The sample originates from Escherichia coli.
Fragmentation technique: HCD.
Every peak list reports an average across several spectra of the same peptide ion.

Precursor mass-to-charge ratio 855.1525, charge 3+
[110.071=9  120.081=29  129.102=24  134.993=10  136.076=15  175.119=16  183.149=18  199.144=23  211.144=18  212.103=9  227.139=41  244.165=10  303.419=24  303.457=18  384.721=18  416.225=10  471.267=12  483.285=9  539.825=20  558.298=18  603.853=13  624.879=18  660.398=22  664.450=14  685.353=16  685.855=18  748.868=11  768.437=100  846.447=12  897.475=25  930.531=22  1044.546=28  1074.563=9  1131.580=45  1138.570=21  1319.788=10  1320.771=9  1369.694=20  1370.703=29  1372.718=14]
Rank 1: LPLALRPGM(ox)LIGALSFEPLSGPAAR (0.99)
Modifications: oxidation on M9
Formula: C117H195N31O31S
Calculated mass: 2562.4356 Da
Matched intensity: 55%
Residues the ladder does not order: L1-P2, L3-R6, P7-M9, P18-L19, G21-A24
Peak labels: [(768.437, "y8"), (1131.580, "y11"), (120.081, "imm(F)"), (1044.546, "y10"), (897.475, "y9"), (660.398, "b13 2+"), (539.825, "b10 2+"), (211.144, "b2"), (384.721, "y8 2+"), (624.879, "b12 2+"), (183.149, "a2"), (558.298, "y6"), (175.119, "y1"), (664.450, "b6"), (1372.718, "y14"), (471.267, "y5"), (1319.788, "b13"), (483.285, "b9 2+"), (1320.771, "b13 isotope")]